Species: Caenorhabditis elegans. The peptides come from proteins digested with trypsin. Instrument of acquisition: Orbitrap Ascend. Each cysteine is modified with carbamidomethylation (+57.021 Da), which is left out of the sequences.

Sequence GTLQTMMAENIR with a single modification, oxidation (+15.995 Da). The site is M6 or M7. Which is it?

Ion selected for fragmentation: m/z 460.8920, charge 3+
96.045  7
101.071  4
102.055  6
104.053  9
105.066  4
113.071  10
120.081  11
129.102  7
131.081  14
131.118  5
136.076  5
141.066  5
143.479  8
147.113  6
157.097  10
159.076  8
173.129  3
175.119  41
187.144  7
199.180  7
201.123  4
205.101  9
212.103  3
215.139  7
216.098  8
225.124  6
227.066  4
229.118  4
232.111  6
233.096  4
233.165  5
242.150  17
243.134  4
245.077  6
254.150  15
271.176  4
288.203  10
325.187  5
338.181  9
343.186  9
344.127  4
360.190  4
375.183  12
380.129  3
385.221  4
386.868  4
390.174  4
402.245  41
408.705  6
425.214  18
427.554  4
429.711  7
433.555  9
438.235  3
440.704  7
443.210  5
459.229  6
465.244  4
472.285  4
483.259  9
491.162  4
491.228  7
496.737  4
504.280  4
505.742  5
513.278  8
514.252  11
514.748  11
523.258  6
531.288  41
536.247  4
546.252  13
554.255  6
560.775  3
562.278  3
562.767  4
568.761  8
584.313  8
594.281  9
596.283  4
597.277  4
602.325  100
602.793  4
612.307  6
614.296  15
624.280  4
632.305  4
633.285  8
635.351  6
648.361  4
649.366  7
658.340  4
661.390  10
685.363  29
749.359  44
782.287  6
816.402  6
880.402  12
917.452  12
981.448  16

The modification resides on M7; written in full, GTLQTMM[Oxidation]AENIR. y6 2+ at 375.183, b6 at 632.305 and y6 at 749.359 can be explained by M7 but not by M6.

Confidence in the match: high, 99%
Fragment matches: 101.071 -> immonium Q; 102.055 -> immonium E; 104.053 -> immonium M; 131.081 -> a2; 141.066 -> b2-H2O; 159.076 -> b2; 175.119 -> y1; 187.144 -> int. TL-CO; 205.101 -> int. TM-CO; 215.139 -> int. TL; 233.096 -> int. TM; 242.150 -> int. LQ; 254.150 -> b3-H2O; 271.176 -> y2-NH3; 288.203 -> y2; 343.186 -> y6-CH4SO 2+; 375.183 -> y6 2+; 380.129 -> int. TMM[Oxidation]; 385.221 -> y3-NH3; 402.245 -> y3; 408.705 -> y7-CH4SO 2+; 440.704 -> y7 2+; 459.229 -> y8-CH4SO 2+; 483.259 -> b5-H2O; 491.228 -> y8 2+; 513.278 -> y4-H2O; 531.288 -> y4; 546.252 -> y9-H2O 2+; 584.313 -> y5-H2O; 602.325 -> y5; 602.793 -> y10-H2O 2+; 614.296 -> b6-H2O; 632.305 -> b6; 685.363 -> y6-CH4SO; 749.359 -> y6; 816.402 -> y7-CH4SO; 880.402 -> y7; 917.452 -> y8-CH4SO; 981.448 -> y8